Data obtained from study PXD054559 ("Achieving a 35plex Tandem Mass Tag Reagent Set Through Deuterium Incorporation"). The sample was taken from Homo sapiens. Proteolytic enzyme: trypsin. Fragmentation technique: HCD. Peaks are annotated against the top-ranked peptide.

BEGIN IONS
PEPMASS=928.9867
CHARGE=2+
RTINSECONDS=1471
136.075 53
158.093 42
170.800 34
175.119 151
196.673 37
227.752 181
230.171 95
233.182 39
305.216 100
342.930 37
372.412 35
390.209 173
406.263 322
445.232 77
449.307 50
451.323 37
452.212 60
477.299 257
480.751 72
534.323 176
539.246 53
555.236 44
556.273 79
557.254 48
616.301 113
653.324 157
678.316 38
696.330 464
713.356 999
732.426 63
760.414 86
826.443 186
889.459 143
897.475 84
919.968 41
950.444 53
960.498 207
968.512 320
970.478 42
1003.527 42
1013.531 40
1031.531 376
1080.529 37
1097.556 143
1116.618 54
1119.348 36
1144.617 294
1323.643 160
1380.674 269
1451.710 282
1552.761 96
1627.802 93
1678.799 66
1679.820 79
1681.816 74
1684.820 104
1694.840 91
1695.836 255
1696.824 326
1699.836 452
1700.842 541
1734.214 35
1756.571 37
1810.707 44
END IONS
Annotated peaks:
mz,ion
158.09,y1-NH3
175.12,y1
305.22,whole tag
390.21,y3
406.26,b1
449.31,a2
452.21,internal-PPEQ
477.30,b2
534.32,b3
539.25,internal-PPEQS
616.30,y5
653.32,y12-H2O^2
696.33,y6-NH3
713.36,y6
760.41,b5
826.44,y7
889.46,b6
897.48,y8
960.50,b7
968.51,y9
1013.53,b8-H2O
1031.53,b8
1080.53,y10-NH3
1097.56,y10
1116.62,a9
1144.62,b9
1323.64,y12
1380.67,y13
1451.71,y14
Potential peptides:
1. (+304.21)-TAGPEEAALPPEQSR - almost certain, 99%
Calculated mass: 1855.9600 Da; Precursor error: -0.6 ppm; Bonds covered: 11 of 14; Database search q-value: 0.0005; From protein: Thioredoxin-related transmembrane protein 4 (TMX4, Q9H1E5); Residues: 24-38; Species: Homo sapiens; Precursor neutral mass: 1855.959 Da; Peptide ends: one end was not made by the enzyme; Order taken from the database: P4-E5, P11-E12, Q13-S14